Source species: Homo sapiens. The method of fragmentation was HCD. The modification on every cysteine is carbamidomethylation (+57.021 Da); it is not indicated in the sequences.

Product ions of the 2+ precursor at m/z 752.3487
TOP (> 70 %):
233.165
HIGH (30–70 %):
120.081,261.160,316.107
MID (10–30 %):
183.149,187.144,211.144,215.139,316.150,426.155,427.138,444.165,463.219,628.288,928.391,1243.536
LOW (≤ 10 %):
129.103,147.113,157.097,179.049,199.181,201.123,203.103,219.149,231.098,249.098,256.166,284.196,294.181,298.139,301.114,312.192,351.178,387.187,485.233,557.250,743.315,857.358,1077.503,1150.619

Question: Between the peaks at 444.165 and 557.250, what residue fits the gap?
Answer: The observed gap, 113.085, agrees with the residue mass of leucine or isoleucine (L/I), 113.084.

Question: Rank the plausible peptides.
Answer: {"FISDIANDALQHC": "99%"}

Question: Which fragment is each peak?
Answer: {"y1": 179.049, "y2": 316.107, "y3": 444.165, "y4": 557.250, "y5": 628.288, "y6": 743.315, "y7": 857.358, "y8": 928.391, "y11": 1243.536, "b2": 261.160, "b4": 463.219, "y3-18": 426.155, "y3-17": 427.138, "a2": 233.165, "internal-IS": 201.123, "internal-ISD-18": 298.139, "internal-AND": 301.114, "internal-ISD": 316.150, "internal-SDIA": 387.187, "imm. F": 120.081}

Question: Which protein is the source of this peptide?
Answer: Transcription initiation factor TFIID subunit 10 (TAF10, Q12962), residues 162 to 174.